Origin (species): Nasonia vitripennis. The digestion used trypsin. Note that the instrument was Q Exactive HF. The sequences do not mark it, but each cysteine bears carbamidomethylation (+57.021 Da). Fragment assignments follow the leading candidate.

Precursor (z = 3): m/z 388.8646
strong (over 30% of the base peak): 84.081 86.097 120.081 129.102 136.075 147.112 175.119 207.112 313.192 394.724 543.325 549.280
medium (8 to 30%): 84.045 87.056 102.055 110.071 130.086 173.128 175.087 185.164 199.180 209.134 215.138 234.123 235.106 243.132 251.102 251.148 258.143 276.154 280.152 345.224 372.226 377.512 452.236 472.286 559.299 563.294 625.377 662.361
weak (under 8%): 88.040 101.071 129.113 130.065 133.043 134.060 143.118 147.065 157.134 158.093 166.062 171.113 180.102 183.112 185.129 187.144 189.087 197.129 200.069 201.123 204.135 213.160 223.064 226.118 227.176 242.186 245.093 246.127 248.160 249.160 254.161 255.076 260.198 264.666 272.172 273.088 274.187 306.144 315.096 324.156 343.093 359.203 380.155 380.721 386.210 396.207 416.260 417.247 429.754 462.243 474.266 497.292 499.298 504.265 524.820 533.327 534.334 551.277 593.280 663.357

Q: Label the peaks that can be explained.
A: 147.112 = y1 | 372.226 = y3 | 264.666 = y4(2+) | 625.377 = y5 | 313.192 = y5(2+) | 394.724 = y6(2+) | 452.236 = y7(2+) | 129.102 = y1-H2O | 130.086 = y1-NH3 | 258.143 = y2-NH3 | 386.210 = y6-NH3(2+) | 245.093 = b2-NH3 | 87.056 = a1 | 234.123 = a2 | 84.045 = Q-NH3 immonium | 84.081 = K-NH3 immonium | 88.040 = D immonium | 101.071 = Q immonium | 120.081 = F immonium | 129.113 = R immonium | 136.075 = Y immonium

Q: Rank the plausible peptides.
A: NFDYPRPQK (confidence 99%)